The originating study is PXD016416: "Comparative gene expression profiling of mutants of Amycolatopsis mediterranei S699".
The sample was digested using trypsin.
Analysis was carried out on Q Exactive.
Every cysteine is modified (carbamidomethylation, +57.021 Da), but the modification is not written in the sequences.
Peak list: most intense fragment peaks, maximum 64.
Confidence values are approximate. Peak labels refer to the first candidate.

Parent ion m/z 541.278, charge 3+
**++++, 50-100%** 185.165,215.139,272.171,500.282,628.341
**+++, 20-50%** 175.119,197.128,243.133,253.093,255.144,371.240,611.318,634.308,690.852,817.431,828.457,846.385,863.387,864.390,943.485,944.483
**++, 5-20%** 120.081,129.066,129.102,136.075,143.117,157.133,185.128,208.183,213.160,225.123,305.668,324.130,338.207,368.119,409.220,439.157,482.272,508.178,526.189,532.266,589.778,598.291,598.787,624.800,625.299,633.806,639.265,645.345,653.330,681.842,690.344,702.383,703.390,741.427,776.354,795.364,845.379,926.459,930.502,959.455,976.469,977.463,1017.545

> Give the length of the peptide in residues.
It contains 14 residues.

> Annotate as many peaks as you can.
175.119 -> y1 +R | 272.171 -> y2 +P | 371.240 -> y3 +V | 500.282 -> y4 +E | 628.341 -> y5 +Q | 741.427 -> y6 +L | 828.457 -> y7 +S | 943.485 -> y8 +D | 598.291 -> y10++ +DH | 633.806 -> y11++ +A | 690.344 -> y12++ +L | 243.133 -> b2 +EL | 255.144 -> y2-NH3 | 482.272 -> y4-H2O | 611.318 -> y5-NH3 | 305.668 -> y5-H2O++ | 926.459 -> y8-NH3 | 532.266 -> y9-NH3++ | 589.778 -> y10-NH3++ | 624.800 -> y11-H2O++ | 625.299 -> y11-NH3++ | 681.842 -> y12-NH3++ | 225.123 -> b2-H2O | 338.207 -> b3-H2O | 776.354 -> b7-H2O | 863.387 -> b8-H2O | 976.469 -> b9-H2O | 215.139 -> a2 | 157.133 -> internal LA-CO | 185.128 -> internal LA | 197.128 -> internal VP | 253.093 -> internal DH | 324.130 -> internal ADH | 368.119 -> internal DHD | 439.157 -> internal ADHD | 864.390 -> b8-H2O isotope | 944.483 -> y8 isotope

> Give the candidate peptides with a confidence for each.
1. ELLADHDSLQEVPR (99%)

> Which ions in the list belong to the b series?
b2.

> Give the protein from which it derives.
ECF subfamily RNA polymerase sigma-24 factor (RAM_07345, A0A9R0NSU7), residues 149 to 162.

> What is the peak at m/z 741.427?
It is y6 at m/z 741.427: the last 6 residues (LQEVPR), charge 1+.

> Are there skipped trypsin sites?
No site was missed.